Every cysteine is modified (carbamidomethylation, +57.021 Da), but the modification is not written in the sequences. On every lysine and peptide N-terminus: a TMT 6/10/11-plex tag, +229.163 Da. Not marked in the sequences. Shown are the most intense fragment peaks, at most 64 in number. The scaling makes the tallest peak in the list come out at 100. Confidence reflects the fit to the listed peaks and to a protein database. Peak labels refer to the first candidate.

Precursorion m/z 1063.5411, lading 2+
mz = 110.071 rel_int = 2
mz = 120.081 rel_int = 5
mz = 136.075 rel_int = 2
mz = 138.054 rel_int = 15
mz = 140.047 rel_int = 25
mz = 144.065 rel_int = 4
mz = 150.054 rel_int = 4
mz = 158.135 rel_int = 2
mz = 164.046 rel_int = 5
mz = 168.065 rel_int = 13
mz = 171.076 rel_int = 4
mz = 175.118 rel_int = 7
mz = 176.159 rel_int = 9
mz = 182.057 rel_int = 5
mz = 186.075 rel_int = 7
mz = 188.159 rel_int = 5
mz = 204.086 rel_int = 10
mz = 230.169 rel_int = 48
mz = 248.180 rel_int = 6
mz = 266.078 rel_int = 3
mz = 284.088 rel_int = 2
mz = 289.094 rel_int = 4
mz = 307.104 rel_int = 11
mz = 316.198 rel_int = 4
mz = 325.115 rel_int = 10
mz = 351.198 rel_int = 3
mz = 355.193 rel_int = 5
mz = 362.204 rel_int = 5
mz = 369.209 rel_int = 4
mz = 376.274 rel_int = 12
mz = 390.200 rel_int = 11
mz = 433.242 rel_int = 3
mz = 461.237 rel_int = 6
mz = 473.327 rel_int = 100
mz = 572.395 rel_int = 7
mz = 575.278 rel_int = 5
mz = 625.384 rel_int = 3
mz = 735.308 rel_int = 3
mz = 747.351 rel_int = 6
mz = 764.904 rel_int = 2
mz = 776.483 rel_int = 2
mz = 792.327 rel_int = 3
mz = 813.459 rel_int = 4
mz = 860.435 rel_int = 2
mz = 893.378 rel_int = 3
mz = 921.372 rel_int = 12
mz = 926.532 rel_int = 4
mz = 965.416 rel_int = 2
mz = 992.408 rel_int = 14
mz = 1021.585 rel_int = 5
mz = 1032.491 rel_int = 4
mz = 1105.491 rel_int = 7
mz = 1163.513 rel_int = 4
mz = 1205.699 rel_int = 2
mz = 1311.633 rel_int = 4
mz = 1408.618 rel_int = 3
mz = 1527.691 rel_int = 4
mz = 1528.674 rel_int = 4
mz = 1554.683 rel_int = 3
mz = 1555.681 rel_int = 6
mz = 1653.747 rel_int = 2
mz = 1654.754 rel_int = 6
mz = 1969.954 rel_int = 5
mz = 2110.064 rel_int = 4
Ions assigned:
y(1) +K 376.274
y(2) +P 473.327
y(3) +V 572.395
y(5) +GF 776.483
y(8) +GTS 1021.585
y(10) +AI 1205.699
b(1) +C 390.200
b(2) +A 461.237
b(3) +N 575.278
b(4) +C 735.308
b(5) +G 792.327
b(6) +E 921.372
b(7) +A 992.408
b(8) +I 1105.491
b(13) 1554.683
b(14) +V 1653.747
y(15)-NH3²⁺ 860.435
a(1) 362.204
a(2) 433.242
a(6) 893.378
F immonium 120.081
intact tag 230.169
Best match: CANCGEAIGTSGFVPK (firm)
Modified residues: only the fixed ones
Chemical formula: C85[13C]8H150N22[15N]2O28S2
Precursor mass error: -1.2 ppm
Intensity explained: 52%
Bond coverage: 12 of 15
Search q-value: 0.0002
Precursor neutral mass: 2125.068 Da

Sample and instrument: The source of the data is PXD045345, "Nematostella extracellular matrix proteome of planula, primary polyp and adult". The origin of the sample is Nematostella vectensis. The sample: material: decellularized mesoglea (extracellular matrix). The proteins had been digested by trypsin. The spectra were recorded on Q Exactive.